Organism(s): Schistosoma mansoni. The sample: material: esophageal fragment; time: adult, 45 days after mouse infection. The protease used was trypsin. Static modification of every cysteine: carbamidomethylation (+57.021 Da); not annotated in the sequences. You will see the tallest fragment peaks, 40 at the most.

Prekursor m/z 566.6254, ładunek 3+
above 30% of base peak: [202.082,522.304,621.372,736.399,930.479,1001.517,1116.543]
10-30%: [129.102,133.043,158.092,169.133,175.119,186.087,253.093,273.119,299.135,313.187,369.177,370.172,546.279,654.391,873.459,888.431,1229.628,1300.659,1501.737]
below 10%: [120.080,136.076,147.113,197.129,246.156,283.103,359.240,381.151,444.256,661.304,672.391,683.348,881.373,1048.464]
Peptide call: VPSNAIDAGHDVYIAR, firm, 99%
Modifications: none | Calculated mass: 1696.8533 Da | Bonds covered: 13 of 15 | Species: Schistosoma mansoni | Precursor neutral mass: 1696.854 Da | Order not fixed by the main ion series: V1-P2, S3-N4
Interpreted peaks:
- y1 +R, 175.119
- y2 +A, 246.156
- y3 +I, 359.240
- y4 +Y, 522.304
- y5 +V, 621.372
- y6 +D, 736.399
- y7 +H, 873.459
- y8 +G, 930.479
- y9 +A, 1001.517
- y10 +D, 1116.543
- y11 +I, 1229.628
- y12 +A, 1300.659
- y14 +SN, 1501.737
- b2 +VP, 197.129
- y1-NH3, 158.092
- a2, 169.133
- internal NA, 186.087
- internal SN, 202.082
- internal HD, 253.093
- internal SNA, 273.119
- internal PSN, 299.135
- internal PSNA, 370.172
- internal DAGH, 381.151
- immonium Y, 136.076